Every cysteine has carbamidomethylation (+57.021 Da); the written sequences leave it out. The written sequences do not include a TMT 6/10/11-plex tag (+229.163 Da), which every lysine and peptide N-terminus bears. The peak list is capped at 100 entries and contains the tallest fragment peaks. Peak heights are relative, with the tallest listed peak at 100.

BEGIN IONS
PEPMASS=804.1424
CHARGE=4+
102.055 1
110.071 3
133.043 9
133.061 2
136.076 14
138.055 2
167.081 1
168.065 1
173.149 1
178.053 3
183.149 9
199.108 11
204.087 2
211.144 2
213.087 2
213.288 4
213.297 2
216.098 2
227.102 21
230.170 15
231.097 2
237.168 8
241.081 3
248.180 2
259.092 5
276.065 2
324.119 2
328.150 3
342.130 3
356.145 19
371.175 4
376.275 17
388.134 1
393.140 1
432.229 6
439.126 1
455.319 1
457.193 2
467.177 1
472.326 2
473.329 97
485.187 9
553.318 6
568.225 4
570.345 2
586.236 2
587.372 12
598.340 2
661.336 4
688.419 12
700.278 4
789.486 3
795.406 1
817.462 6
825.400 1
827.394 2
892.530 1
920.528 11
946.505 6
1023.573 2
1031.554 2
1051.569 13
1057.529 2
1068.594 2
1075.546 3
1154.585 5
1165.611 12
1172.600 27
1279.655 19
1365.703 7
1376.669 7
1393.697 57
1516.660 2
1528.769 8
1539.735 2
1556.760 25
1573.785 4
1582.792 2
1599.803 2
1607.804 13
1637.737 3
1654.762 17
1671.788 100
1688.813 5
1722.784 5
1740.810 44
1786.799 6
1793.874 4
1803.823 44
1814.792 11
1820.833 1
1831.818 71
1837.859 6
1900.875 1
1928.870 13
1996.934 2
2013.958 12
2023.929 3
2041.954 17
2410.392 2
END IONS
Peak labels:
immonium E: 102.06
immonium C(cam): 133.04
immonium Y: 136.08
internal PL-CO: 183.15
internal PE-CO: 199.11
internal PL: 211.14
internal ET-H2O: 213.09
internal TN: 216.10
internal PE: 227.10
cleaved tag: 230.17
internal ET: 231.10
y2++: 237.17
internal EE-H2O: 241.08
internal EE: 259.09
internal DC: 276.07
internal PEE: 356.15
internal CPL: 371.18
y1+: 376.28
internal EEE: 388.13
internal NYD: 393.14
b2+: 432.23
internal YDC: 439.13
y2-H2O+: 455.32
y2+: 473.33
internal PEEE: 485.19
y3-NH3+: 570.35
internal PEEET: 586.24
y3+: 587.37
y4+: 688.42
internal PEEETN: 700.28
b3+: 789.49
y5+: 817.46
b10-H2O++: 827.39
a4+: 892.53
b4+: 920.53
y6+: 946.51
a5+: 1023.57
b5+: 1051.57
y7-H2O+: 1057.53
y7+: 1075.55
y8-H2O+: 1154.59
b6+: 1165.61
y8+: 1172.60
b7+: 1279.66
y10-NH3+: 1365.70
b8-NH3+: 1376.67
b8+: 1393.70
a9+: 1528.77
b9-NH3+: 1539.74
b9+: 1556.76
b10-NH3+: 1654.76
b10+: 1671.79
y13-NH3+: 1803.82
b11-NH3+: 1814.79
b11+: 1831.82
a12+: 1900.88
b12+: 1928.87
a13+: 2013.96
b13-H2O+: 2023.93
b13+: 2041.95
What it could be:
#1 SDKMMNNNYDCPLPEEETNPK: confident, 99%
Modified residues: only the fixed ones | Chemical formula: C127[13C]12H220N31[15N]3O46S3 | Monoisotopic mass: 3212.5397 Da | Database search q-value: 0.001 | Source protein: Plakophilin-1 (PKP1, Q13835) | Position in protein: 518-538 | Order not shown by the fragments: S1-D2

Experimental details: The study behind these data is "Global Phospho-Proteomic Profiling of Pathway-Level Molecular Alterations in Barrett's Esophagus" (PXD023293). The sample comes from Homo sapiens. Sample details: material: esophageal biopsy; multiplexed: Barrett's esophagus, paired adjacent normal and non-Barrett's control biopsies. Digestion was done with trypsin. The peptides were measured on Q Exactive HF-X. Fragment m/z values are singly charged equivalents where a charge could be assigned, and as recorded otherwise.